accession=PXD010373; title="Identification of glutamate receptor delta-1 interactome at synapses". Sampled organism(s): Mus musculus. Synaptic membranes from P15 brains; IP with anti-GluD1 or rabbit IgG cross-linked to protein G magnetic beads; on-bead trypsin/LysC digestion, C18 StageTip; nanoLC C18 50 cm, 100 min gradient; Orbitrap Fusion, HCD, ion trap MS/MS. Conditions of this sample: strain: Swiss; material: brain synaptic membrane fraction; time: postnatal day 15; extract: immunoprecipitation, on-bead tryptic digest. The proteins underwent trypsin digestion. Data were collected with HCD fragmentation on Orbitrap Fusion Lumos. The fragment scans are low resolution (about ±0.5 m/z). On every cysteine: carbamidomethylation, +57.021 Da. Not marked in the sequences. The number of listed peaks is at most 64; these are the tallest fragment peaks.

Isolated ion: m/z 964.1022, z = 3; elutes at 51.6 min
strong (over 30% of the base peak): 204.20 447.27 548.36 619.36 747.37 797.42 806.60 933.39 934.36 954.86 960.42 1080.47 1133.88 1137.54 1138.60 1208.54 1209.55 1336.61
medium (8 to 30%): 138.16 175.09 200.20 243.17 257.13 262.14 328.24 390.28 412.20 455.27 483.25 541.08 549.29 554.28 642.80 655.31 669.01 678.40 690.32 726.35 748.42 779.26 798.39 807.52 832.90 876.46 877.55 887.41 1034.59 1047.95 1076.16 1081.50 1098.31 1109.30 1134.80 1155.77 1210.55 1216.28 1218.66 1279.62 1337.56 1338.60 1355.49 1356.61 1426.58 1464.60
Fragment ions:
- 175.09: y1
- 262.14: y2
- 390.28: y4
- 412.20: b5
- 447.27: y5
- 455.27: a6
- 483.25: b6
- 548.36: y6
- 549.29: y6 isotope
- 554.28: b7
- 619.36: y7
- 642.80: b15++
- 655.31: b8
- 669.01: y16++
- 678.40: b16++
- 690.32: y8
- 726.35: b9
- 747.37: y9
- 748.42: y9 isotope
- 797.42: b10
- 798.39: b10 isotope
- 806.60: b19++
- 876.46: y10
- 933.39: y11
- 934.36: y11 isotope
- 954.86: y22++
- 1047.95: y24++
- 1080.47: y12
- 1081.50: y12 isotope
- 1137.54: y13
- 1138.60: y13 isotope
- 1208.54: y14
- 1209.55: y14 isotope
- 1279.62: y15
- 1336.61: y16
- 1355.49: b16
- 1356.61: b16 isotope
- 1426.58: b17
- 1464.60: y17
Hits:
1) GPEGAAATAAGEDEGAAQGAAGFGEGAATGGASR 0.99
Modified residues: none; Monoisotopic mass: 2889.2761 Da; Precursor mass error: +3.0 ppm; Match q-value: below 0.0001; Precursor neutral mass: 2889.285 Da; Stretches of unproven order: G1-A5, G11-E12, D13-G15, G31-A32